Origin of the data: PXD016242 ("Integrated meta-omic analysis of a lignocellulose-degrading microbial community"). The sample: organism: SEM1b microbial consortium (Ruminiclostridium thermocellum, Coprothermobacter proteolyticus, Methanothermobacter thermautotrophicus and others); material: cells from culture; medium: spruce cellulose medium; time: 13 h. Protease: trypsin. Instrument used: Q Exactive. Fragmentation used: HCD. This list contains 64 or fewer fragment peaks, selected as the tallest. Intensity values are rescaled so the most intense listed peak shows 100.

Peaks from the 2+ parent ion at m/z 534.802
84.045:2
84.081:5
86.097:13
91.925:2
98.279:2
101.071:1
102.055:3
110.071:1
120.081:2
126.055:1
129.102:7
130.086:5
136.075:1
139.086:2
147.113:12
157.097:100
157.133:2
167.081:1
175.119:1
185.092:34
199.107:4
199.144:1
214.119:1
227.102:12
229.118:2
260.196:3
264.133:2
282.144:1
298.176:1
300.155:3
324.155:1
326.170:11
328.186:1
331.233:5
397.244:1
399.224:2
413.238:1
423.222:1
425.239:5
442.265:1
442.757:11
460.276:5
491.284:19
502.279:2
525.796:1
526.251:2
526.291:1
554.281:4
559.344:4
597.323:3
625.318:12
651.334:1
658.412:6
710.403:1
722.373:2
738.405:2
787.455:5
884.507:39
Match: SPPEVVEAIK (0.99)
PTMs: none | Monoisotopic mass: 1067.5863 Da | Cleavages seen: 9 of 9 | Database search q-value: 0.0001 | From protein: cysteine-S-conjugate beta-lyase (COPRO5265_1490, B5Y668) | Position in protein: 44-53 | Protein's organism: Coprothermobacter proteolyticus | Precursor neutral mass: 1067.589 Da
Fragment ions: 157.10 a2, 884.51 y8, 185.09 b2, 491.28 y9^2+, 86.10 Imm-L/I, 147.11 y1, 227.10 int PE, 625.32 int PEVVEA, 326.17 int PEV, 442.76 y8^2+, 129.10 y1-18, 658.41 y6, 84.08 Imm-K-17, 331.23 y3, 130.09 y1-17, 425.24 int PEVV, 787.46 y7, 460.28 y4, 559.34 y5, 199.11 int PE-28, 554.28 int PEVVE, 102.06 Imm-E, 260.20 y2, 300.16 int VEA, 264.13 b3-18, 399.22 int VVEA, 84.05 Imm-E-18, 229.12 int EV, 282.14 b3, 167.08 b2-18, 413.24 int VEAI, 442.27 y4-18, 423.22 int PPEV, 199.14 int VV, 328.19 int EVV, 651.33 int PPEVVE, 526.29 precursor-17^2+, 324.16 int PPE, 525.80 precursor-18^2+